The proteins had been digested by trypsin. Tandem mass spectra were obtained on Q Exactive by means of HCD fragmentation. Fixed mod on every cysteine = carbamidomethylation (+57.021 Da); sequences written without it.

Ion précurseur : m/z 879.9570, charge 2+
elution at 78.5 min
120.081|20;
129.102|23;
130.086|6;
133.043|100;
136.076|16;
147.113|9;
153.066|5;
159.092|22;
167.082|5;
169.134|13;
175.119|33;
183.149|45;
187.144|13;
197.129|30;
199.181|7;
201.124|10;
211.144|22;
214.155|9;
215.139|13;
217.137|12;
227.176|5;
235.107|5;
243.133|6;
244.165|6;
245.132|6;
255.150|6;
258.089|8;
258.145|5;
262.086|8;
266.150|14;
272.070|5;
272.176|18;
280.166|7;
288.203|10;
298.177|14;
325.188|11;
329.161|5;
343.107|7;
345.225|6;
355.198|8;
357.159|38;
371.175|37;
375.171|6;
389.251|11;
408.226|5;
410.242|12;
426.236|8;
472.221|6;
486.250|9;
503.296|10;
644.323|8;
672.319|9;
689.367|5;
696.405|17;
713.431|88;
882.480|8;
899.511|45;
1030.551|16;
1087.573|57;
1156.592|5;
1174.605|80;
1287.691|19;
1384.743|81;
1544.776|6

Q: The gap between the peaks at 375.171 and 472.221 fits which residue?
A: The interval measures 97.050 and matches proline (P), residue mass 97.053.

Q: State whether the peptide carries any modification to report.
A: No, there is none to report.

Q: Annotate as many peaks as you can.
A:
175.119,y1 +R
288.203,y2 +L
389.251,y3 +T
503.296,y4 +N
713.431,y6 +PI
899.511,y7 +W
1030.551,y8 +M
1087.573,y9 +G
1174.605,y10 +S
1287.691,y11 +L
1384.743,y12 +P
1544.776,y13 +C
215.139,b2 +LT
375.171,b3 +C
472.221,b4 +P
696.405,y6-NH3
882.480,y7-NH3
1156.592,y10-H2O
197.129,b2-H2O
357.159,b3-H2O
187.144,a2
183.149,int(PL-CO)
201.124,int(LS)
211.144,int(PL)
258.089,int(CP)
258.145,int(LSG)
262.086,int(TC)
280.166,int(PLS-H2O)
298.177,int(PLS)
325.188,int(PIN)
355.198,int(PLSG)
371.175,int(CPL)
426.236,int(PINT)
672.319,int(PLSGMW)
133.043,imm(C(cam))
159.092,imm(W)

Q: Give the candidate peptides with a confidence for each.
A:
1. LTCPLSGMWPINTLR (confidence 0.99)